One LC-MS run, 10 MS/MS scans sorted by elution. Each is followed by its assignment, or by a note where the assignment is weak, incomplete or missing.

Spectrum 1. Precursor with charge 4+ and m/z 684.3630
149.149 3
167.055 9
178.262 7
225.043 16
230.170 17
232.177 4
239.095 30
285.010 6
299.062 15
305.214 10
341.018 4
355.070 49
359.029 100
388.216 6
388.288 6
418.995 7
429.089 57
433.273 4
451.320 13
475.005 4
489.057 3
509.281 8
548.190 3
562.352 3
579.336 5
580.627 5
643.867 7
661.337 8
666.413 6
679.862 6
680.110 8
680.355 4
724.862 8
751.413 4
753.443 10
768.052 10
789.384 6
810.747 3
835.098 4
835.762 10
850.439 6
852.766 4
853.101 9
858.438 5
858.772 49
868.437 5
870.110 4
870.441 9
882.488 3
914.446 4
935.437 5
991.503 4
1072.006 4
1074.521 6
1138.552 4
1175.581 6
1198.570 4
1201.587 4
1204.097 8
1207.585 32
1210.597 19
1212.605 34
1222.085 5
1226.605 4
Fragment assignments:
* 451.32 = y1
* 666.41 = y3
* 753.44 = y4
* 509.28 = y6++
* 724.86 = y10++
* 789.38 = y11++
* 935.44 = y13++
* 433.27 = b1
* 643.87 = b5++
* 751.41 = b7++
* 991.50 = b11++
* 562.35 = y2-NH3
* 850.44 = b9-H2O++
* 679.86 = precursor-H2O++++
* 680.11 = precursor-NH3++++
* 305.21 = intact tag
* 680.36 = precursor-NH3++++ 13C
Rank 1: [TMTpro]-QK[TMTpro]YEESQSELESSQK[TMTpro] with a sodium ion in place of a proton (+21.982 Da) (unlocalised), likely

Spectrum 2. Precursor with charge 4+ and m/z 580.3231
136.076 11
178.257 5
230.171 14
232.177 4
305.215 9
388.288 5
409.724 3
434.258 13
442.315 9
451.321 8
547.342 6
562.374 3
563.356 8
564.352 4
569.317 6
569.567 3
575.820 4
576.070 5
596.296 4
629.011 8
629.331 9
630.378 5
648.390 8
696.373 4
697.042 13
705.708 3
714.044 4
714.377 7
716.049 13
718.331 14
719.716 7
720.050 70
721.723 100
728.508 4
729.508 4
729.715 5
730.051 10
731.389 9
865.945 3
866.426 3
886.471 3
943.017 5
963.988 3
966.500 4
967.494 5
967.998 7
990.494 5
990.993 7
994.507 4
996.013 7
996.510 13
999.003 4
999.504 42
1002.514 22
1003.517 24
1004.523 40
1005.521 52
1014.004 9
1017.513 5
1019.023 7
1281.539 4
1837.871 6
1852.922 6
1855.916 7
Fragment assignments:
* 451.32 = y1
* 442.32 = y2++
* 564.35 = y4++
* 886.47 = y9++
* 943.02 = y10++
* 629.01 = y10+++
* 434.26 = b1
* 547.34 = b2
* 648.39 = b3
* 630.38 = b3-H2O
* 575.82 = precursor-H2O++++
* 576.07 = precursor-NH3++++
* 136.08 = imm(Y)
* 305.22 = intact tag
Rank 1: [TMTpro]-ELTYQTEEDK[TMTpro]K[TMTpro] + a sodium ion in place of a proton (+21.982 Da) (site open), possible

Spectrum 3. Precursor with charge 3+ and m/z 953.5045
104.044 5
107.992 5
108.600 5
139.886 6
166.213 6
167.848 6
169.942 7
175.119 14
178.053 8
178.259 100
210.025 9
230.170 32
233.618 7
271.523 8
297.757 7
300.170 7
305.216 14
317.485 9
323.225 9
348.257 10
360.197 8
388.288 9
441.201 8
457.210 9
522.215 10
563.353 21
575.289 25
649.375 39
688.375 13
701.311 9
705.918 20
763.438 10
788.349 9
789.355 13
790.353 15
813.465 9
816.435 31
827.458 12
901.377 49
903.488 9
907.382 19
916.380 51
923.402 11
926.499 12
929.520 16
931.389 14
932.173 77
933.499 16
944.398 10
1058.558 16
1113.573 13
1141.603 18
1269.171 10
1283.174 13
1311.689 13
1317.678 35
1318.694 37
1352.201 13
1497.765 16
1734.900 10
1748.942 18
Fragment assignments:
* 175.12 = y1
* 360.20 = y3
* 575.29 = y5
* 688.38 = y6
* 816.44 = y7
* 929.52 = y8
* 1058.56 = y9
* 563.35 = b4++
* 649.38 = b6++
* 705.92 = b7++
* 827.46 = b9++
* 1141.60 = y10-CH4SO
* 1497.77 = y13-CH4SO
* 932.17 = precursor-CH4SO+++
* 305.22 = intact tag
Rank 1: K[TMTpro]K[TMTpro]MEGDLNEM[Oxidation]EIQLSQANR, possible; else [TMTpro]-KK[TMTpro]MEGDLNEM[Oxidation]EIQLSQANR, possible

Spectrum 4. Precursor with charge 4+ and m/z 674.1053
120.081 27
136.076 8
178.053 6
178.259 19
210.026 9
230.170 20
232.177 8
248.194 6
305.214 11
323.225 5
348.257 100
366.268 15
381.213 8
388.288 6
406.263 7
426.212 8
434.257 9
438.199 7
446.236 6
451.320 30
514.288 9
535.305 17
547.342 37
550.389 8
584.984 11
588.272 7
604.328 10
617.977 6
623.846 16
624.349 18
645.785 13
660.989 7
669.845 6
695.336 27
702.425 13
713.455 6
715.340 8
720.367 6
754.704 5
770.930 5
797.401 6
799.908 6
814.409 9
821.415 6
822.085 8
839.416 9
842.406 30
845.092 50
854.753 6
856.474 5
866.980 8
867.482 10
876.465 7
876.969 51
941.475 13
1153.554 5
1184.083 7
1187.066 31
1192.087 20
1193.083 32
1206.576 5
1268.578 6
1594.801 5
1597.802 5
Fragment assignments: no ion series assigned
Rank 1: not identified

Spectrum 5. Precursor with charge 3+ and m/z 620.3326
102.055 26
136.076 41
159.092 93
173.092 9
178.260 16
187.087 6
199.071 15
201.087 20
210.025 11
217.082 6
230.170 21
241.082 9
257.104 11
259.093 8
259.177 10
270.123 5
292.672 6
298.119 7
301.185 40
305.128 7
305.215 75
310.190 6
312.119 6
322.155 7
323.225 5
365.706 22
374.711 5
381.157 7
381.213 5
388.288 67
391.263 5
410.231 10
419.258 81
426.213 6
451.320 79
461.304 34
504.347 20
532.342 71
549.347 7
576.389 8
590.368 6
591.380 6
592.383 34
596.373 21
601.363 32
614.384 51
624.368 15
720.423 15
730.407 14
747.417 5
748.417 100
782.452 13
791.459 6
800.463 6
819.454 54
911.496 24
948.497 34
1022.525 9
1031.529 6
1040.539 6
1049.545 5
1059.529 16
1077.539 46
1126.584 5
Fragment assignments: no ion series assigned
Rank 1: not identified

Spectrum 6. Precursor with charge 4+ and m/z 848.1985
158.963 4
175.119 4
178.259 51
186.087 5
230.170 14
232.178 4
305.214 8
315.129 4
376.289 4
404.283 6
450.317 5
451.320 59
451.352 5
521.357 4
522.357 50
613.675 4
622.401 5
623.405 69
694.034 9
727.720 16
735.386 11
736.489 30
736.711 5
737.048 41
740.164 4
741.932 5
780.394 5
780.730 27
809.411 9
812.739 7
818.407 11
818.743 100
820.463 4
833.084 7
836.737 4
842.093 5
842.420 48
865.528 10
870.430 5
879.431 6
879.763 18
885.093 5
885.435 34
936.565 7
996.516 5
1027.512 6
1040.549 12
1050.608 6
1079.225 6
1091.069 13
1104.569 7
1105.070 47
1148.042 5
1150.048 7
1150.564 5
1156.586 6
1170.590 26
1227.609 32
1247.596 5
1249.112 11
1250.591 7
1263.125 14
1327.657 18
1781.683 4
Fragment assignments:
* 451.32 = y1
* 522.36 = y2
* 623.41 = y3
* 736.49 = y4
* 865.53 = y5
* 936.57 = y6
* 1050.61 = y7
* 404.28 = b1
* 741.93 = b7++
* 1040.55 = b12++
* 694.03 = b12+++
* 1105.07 = b13++
* 737.05 = b13+++
* 1170.59 = b14++
* 780.73 = b14+++
* 1227.61 = b15++
* 818.74 = b15+++
* 1263.13 = b16++
* 842.42 = b16+++
* 1327.66 = b17++
* 885.44 = b17+++
* 376.29 = a1
* 186.09 = int. NA
* 315.13 = int. NAE
* 305.21 = intact tag
Rank 1: [TMTpro]-VK[TMTpro]EMTERLED[Dehydrated]EEEMNAELTAK[TMTpro], unlikely; else [TMTpro]-VK[TMTpro]EMTERLEDE[Dehydrated]EEMNAELTAK[TMTpro], unlikely; else [TMTpro]-VK[TMTpro]EMTERLEDEE[Dehydrated]EMNAELTAK[TMTpro], unlikely; else [TMTpro]-VK[TMTpro]EMTERLE[Dehydrated]DEEEMNAELTAK[TMTpro], unlikely

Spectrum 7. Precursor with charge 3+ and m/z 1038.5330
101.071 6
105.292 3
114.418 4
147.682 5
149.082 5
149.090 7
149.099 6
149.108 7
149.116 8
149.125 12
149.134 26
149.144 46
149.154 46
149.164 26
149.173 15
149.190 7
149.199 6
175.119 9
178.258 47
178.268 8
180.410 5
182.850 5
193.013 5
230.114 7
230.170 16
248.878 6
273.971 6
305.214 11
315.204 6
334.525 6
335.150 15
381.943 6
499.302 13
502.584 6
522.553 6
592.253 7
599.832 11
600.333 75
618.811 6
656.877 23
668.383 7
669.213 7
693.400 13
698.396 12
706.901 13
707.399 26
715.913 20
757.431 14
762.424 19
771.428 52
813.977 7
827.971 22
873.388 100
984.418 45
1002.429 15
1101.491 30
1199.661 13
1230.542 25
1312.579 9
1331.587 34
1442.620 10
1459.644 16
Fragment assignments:
* 175.12 = y1
* 335.15 = y2
* 592.25 = y4
* 873.39 = y7
* 1002.43 = y8
* 1101.49 = y9
* 1230.54 = y10
* 1331.59 = y11
* 1459.64 = y12
* 499.30 = b3++
* 1199.66 = b5
* 600.33 = b5++
* 656.88 = b6++
* 707.40 = b7++
* 771.43 = b8++
* 827.97 = b9++
* 984.42 = y8-H2O
* 1442.62 = y12-NH3
* 698.40 = b7-H2O++
* 762.42 = b8-H2O++
* 230.11 = int. TQ
* 101.07 = imm(Q)
* 305.21 = intact tag
Rank 1: [TMTpro]-K[TMTpro]MESDLTQLQTEVEE[Dehydrated]AVQEC[Carbamidomethyl]R, likely; else [TMTpro]-K[TMTpro]MESDLTQLQTEVE[Dehydrated]EAVQEC[Carbamidomethyl]R, unlikely; else [TMTpro]-K[TMTpro]MESDLTQLQTEVEEAVQE[Dehydrated]C[Carbamidomethyl]R, unlikely

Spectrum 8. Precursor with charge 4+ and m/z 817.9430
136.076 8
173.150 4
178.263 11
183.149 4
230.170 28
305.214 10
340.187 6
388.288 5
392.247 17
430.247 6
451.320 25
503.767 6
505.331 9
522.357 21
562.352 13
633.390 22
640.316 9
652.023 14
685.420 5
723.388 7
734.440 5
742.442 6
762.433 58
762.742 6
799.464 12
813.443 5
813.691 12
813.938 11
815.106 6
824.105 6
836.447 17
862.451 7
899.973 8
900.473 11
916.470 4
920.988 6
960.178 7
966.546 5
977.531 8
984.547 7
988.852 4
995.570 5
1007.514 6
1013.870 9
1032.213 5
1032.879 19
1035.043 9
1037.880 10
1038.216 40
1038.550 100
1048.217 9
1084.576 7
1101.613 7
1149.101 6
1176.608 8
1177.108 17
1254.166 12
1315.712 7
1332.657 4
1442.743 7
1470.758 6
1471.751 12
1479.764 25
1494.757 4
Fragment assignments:
* 451.32 = y1
* 522.36 = y2
* 685.42 = y3
* 742.44 = y4
* 799.46 = y5
* 984.55 = y7
* 640.32 = y10++
* 920.99 = y12++
* 977.53 = y13++
* 652.02 = y13+++
* 1035.04 = y14++
* 1084.58 = y15++
* 723.39 = y15+++
* 1149.10 = y16++
* 1254.17 = y18++
* 836.45 = y18+++
* 392.25 = b1
* 505.33 = b2
* 562.35 = b3
* 633.39 = b4
* 762.43 = b5
* 1101.61 = b8
* 1315.71 = b10
* 995.57 = b13++
* 734.44 = a5
* 813.44 = precursor-H2O++++
* 813.69 = precursor-NH3++++
* 340.19 = int. EPL
* 136.08 = imm(Y)
* 305.21 = intact tag
* 813.94 = precursor-NH3++++ 13C
Rank 1: [TMTpro]-SLGAEPLEVDLK[TMTpro]ESGEGQGGYAK[TMTpro] with a sodium ion in place of a proton (+21.982 Da) (unlocalised), probable

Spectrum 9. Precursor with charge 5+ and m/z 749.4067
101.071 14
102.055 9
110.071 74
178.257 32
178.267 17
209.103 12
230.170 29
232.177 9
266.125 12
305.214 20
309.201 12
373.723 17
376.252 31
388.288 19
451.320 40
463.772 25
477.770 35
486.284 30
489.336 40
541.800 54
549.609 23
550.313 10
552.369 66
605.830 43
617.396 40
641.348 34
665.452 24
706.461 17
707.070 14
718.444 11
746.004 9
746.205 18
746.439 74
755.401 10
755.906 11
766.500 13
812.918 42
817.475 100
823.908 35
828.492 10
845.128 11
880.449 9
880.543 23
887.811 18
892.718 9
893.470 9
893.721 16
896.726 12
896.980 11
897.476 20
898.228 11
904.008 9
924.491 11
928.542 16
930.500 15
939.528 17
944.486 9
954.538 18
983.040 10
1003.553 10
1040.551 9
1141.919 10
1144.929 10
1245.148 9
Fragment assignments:
* 451.32 = y1
* 552.37 = y2
* 665.45 = y3
* 766.50 = y4
* 880.54 = y5
* 706.46 = y7++
* 828.49 = y9++
* 928.54 = y11++
* 845.13 = y17+++
* 887.81 = y18+++
* 930.50 = y19+++
* 376.25 = b1
* 489.34 = b2
* 617.40 = b3
* 746.44 = b4
* 817.48 = b5
* 954.54 = b6
* 477.77 = b6++
* 541.80 = b7++
* 605.83 = b8++
* 641.35 = b9++
* 755.40 = b11++
* 823.91 = b12++
* 880.45 = b13++
* 944.49 = b14++
* 718.44 = a4
* 746.00 = precursor-NH3^5
* 209.10 = int. AH
* 266.13 = int. HQ
* 101.07 = imm(Q)
* 102.06 = imm(E)
* 110.07 = imm(H)
* 305.21 = intact tag
* 746.21 = precursor-NH3^5 13C
* 755.91 = b11++ 13C
Rank 1: [TMTpro]-ALQEAHQQALDDLQAEEDK[TMTpro]VNTLTK[TMTpro] plus a sodium ion in place of a proton (+21.982 Da), site not determined, probable

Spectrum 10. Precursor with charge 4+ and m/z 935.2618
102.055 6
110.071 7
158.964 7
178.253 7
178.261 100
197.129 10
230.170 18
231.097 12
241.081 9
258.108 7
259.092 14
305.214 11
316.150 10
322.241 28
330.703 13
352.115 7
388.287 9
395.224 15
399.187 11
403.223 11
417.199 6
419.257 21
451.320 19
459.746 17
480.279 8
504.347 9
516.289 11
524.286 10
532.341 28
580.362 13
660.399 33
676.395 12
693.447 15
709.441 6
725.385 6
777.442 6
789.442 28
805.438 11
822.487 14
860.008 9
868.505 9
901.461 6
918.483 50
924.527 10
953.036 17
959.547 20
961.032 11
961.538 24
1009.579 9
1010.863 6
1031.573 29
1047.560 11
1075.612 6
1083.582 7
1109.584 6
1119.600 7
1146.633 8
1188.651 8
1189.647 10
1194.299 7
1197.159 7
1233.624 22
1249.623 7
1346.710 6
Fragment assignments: no ion series assigned
Rank 1: unknown

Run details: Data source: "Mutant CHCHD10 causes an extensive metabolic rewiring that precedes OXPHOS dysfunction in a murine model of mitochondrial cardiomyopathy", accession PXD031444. Sampled organism(s): Mus musculus. Experimental condition: material: heart. Protein cleavage by trypsin. Spectra were acquired by HCD fragmentation; the instrument was Orbitrap Fusion Lumos.